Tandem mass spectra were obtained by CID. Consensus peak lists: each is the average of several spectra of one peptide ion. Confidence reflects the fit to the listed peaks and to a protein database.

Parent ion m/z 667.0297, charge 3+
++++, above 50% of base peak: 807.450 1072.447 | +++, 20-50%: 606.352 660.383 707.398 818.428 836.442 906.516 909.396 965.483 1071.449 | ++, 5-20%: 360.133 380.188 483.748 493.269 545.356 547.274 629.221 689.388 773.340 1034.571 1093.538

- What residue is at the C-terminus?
  K (lysine).

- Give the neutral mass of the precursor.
  Neutral mass = 3 × (m/z − 1.00728) = 1998.067 Da.

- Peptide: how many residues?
  17 residues in total.

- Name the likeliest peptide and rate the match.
  LHELITEEQVFDLSVVK - 99%

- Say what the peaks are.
  545.356 [y5], 660.383 [y6], 807.450 [y7], 906.516 [y8], 1034.571 [y9], 380.188 [b3], 493.269 [b4], 606.352 [b5], 707.398 [b6], 836.442 [b7], 965.483 [b8], 1093.538 [b9], 547.274 [b9^2], 689.388 [b6-H2O], 818.428 [b7-H2O], 360.133 [internal TEE]

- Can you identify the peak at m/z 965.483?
  The peak at m/z 965.483 is assigned to b8, which represents the first 8 residues (LHELITEE), charge 1+.

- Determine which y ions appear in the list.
  y5, y6, y7, y8 and y9.

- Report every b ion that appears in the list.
  b3, b4, b5, b6, b7, b8 and b9.